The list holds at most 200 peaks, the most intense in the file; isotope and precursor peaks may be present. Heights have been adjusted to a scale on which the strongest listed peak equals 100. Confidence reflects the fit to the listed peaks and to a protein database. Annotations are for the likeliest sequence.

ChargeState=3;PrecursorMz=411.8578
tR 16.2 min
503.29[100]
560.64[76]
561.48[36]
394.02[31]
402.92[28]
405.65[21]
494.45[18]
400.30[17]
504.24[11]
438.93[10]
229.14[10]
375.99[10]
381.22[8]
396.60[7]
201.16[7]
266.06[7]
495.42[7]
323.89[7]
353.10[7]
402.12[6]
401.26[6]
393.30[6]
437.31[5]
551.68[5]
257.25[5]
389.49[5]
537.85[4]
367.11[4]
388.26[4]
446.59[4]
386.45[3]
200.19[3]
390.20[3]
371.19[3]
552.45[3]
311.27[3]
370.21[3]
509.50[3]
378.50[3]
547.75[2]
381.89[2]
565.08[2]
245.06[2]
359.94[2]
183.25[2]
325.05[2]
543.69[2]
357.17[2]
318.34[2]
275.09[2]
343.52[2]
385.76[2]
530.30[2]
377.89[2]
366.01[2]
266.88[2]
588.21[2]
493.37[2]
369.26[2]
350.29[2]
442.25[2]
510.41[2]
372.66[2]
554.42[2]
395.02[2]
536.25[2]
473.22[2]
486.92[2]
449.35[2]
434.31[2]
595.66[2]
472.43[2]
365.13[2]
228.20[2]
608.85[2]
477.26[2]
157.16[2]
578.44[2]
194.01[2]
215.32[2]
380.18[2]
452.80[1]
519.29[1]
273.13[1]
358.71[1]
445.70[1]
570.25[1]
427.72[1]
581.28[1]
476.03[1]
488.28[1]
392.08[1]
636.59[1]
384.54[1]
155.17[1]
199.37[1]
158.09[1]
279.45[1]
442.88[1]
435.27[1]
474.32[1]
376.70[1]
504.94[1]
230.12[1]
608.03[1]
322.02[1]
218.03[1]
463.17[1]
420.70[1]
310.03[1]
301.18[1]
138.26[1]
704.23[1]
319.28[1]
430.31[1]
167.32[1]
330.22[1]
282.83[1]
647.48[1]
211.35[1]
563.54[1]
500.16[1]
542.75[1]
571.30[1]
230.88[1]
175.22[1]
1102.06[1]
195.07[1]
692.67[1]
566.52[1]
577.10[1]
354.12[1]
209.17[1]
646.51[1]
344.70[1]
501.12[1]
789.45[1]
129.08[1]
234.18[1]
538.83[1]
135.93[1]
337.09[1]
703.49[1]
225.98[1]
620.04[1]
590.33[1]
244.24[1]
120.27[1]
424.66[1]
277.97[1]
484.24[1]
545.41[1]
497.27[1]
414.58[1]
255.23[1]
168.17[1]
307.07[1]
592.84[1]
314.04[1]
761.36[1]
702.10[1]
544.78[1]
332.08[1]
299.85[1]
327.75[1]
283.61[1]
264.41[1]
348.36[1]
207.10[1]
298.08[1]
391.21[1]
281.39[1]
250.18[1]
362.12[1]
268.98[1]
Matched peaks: 323.89 y5 2+; 381.22 y6 2+ +D; 438.93 y7 2+ +D; 503.29 y8 2+ +E; 560.64 y9 2+ +D; 229.14 b2 +ID; 494.45 y8-H2O 2+; 201.16 a2
Best match: IDEDDDEKVR
Confidence: secure, 99%
PTMs: none
Molecular formula: C49H80N14O23
Monoisotopic mass: 1232.5521 Da
Mass error: -0.4 ppm
Explained intensity: 36%
Backbone bonds with an ion: 5 of 9
From protein: Amino acid-binding protein (B2M23_12540, A0AAC9QV75)
Protein positions: 116-125
Organism: Eubacterium limosum
Observed mass: 1232.552 Da
Residues whose order the peaks leave open: D6-R10

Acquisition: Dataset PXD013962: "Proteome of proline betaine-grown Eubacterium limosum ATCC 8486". organism=Eubacterium limosum. Anaerobic cultures harvested at OD600 0.45; cryogrinding, RIPA and urea/thiourea lysis, TCA precipitation, trypsin digestion; 2D LC (high-pH C18, 8 fractions, then low-pH C18) on Orbitrap Fusion with CID/ETD ion-trap MS2. Experimental condition: strain: ATCC 8486; material: cells; medium: defined medium with 50 mM proline betaine; treatment: growth substrate proline betaine. The digestion used trypsin. The instrument used was Orbitrap Fusion. The fragment scans are low resolution (about ±0.5 m/z).